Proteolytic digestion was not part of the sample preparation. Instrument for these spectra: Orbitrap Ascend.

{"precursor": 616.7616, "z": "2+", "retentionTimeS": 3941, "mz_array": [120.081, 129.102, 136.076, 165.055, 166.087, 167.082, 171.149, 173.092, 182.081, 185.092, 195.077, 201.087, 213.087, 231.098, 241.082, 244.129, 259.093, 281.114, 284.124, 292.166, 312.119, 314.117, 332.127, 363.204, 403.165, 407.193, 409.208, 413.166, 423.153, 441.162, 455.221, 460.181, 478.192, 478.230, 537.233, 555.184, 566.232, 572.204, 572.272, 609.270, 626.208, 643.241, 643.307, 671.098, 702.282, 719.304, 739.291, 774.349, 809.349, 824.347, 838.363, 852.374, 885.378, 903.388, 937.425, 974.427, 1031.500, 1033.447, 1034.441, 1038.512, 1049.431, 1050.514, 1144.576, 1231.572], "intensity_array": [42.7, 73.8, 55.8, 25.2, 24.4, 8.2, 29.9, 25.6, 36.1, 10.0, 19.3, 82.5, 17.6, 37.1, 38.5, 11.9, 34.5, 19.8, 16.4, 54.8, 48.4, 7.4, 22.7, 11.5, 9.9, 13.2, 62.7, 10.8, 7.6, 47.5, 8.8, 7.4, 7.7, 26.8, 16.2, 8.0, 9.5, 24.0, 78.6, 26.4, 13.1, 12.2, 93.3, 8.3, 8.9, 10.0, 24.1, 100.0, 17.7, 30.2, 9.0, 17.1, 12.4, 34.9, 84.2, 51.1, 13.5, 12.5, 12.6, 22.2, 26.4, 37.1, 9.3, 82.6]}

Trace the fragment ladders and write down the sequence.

The precursor ion (m/z 616.7616, charge 2+) has a neutral mass of 1231.509 Da.

y series | from C-terminus | start H2O + H+ (19.018):
y1 166.087: +147.069 = F
y2 281.114: +115.027 = D
y3 409.208: +128.094 = K
y4 572.272: +163.064 = Y
y5 643.307: +71.035 = A
y6 774.349: +131.042 = M
y7 903.388: +129.039 = E
y8 974.427: +71.039 = A
Last y ion to whole peptide (MH+): 258.09 = possibly E + E

The steps fix [gap 258.09]AEMAYKDF, where a mass stands for residues that they leave open.

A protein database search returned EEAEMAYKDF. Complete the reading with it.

The gap of 258.09 is EE, calculated 258.085.
Total: 1231.507 Da calculated, 1231.509 Da from the precursor.

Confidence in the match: 99%
Fragment ions: 166.087 y1, 281.114 y2, 409.208 y3, 572.272 y4, 643.307 y5, 774.349 y6, 903.388 y7, 974.427 y8, 259.093 b2, 885.378 y7-H2O, 241.082 b2-H2O, 312.119 b3-H2O, 441.162 b4-H2O, 572.204 b5-H2O, 643.241 b6-H2O, 1049.431 b9-H2O, 231.098 a2, 173.092 int EA-CO, 201.087 int EA, 244.129 int KD, 292.166 int YK, 314.117 int AEM-H2O, 332.127 int AEM, 363.204 int AYK, 403.165 int AEMA, 407.193 int YKD, 478.230 int AYKD, 120.081 imm F, 136.076 imm Y